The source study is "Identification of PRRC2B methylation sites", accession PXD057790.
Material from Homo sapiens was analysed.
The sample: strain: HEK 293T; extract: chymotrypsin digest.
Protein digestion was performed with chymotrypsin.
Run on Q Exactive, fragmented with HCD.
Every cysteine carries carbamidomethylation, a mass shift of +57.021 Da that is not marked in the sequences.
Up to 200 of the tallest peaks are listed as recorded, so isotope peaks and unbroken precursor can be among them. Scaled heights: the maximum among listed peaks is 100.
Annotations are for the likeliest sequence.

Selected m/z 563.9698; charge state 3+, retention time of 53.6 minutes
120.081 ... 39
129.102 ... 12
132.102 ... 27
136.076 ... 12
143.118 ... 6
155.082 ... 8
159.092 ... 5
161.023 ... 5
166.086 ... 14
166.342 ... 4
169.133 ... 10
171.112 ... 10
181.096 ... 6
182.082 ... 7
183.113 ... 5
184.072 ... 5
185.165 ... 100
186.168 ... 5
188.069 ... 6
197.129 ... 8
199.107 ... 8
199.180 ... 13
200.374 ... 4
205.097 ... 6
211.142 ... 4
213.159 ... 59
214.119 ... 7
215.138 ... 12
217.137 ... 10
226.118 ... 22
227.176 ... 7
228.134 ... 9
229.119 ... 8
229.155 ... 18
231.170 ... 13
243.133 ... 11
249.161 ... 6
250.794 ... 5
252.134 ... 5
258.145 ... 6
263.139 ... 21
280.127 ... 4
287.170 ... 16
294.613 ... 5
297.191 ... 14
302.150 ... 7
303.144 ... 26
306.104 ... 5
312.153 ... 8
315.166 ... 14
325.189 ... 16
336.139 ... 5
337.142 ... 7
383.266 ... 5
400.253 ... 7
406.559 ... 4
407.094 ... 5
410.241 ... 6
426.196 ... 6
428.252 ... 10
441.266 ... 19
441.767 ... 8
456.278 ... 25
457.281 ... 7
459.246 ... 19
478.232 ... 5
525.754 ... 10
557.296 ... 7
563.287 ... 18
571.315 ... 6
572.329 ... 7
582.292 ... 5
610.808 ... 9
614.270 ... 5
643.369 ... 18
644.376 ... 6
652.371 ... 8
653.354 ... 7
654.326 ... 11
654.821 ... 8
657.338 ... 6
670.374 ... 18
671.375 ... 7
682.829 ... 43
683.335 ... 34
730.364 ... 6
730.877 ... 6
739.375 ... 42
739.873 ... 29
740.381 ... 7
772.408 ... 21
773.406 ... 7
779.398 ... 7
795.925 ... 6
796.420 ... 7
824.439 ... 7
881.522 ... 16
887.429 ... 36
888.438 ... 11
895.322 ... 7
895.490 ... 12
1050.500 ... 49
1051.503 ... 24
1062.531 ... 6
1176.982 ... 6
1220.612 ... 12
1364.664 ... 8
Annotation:
185.17,a2
213.16,b2
1050.50,y8
682.83,y12++
739.38,y13++
120.08,imm. F
887.43,y7
683.34,y12++ iso1
739.87,y13++ iso1
303.14,y2
1051.50,y8 iso1
772.41,y6
459.25,y3
643.37,y5
166.09,y1
315.17,int IGSG
199.18,int LI-CO
136.08,imm. Y
1220.61,y10
654.33,y11++
888.44,y7 iso1
171.11,int IG
525.75,y8++
610.81,y10++
1364.66,y12
572.33,y4
796.42,y14++ iso1
740.38,y13++ iso2
227.18,int LI
773.41,y6 iso1
795.93,y14++
644.38,y5 iso1
143.12,int IG-CO
730.36,y13-H2O++
258.15,int IGS
582.29,y9++
383.27,b4
186.17,a2 iso1
Interpretation: VLIGSGLYDEAIRHF (near certain, 99%)
Elemental formula: C78H120N20O22; Share of listed intensity explained: 54%; Precursor neutral mass: 1688.888 Da; Residues the ladder does not order: none